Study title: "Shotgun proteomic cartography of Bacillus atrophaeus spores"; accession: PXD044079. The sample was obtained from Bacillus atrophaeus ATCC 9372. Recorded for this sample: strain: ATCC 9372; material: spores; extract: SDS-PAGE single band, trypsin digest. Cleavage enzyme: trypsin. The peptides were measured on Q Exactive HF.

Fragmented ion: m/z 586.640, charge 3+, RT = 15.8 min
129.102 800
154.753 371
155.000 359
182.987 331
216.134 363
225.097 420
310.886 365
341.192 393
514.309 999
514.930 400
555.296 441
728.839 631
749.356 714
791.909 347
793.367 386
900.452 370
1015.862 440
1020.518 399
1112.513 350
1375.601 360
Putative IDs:
  SKSHANIGTIGHVDHGK, probability 90%
Molecular formula: C74H120N26O24 | Theoretical neutral mass: 1756.8969 Da | Species: Bacillus atrophaeus | Order taken from the database: S1-K2, S3-I7, G8-I10, G11-H12, V13-D14, H15-K17
Assigned peaks: 341.192 y3; 555.296 y5; 749.356 y7; 1020.518 y10; 514.930 y15³⁺; 216.134 b2; 129.102 y1-H2O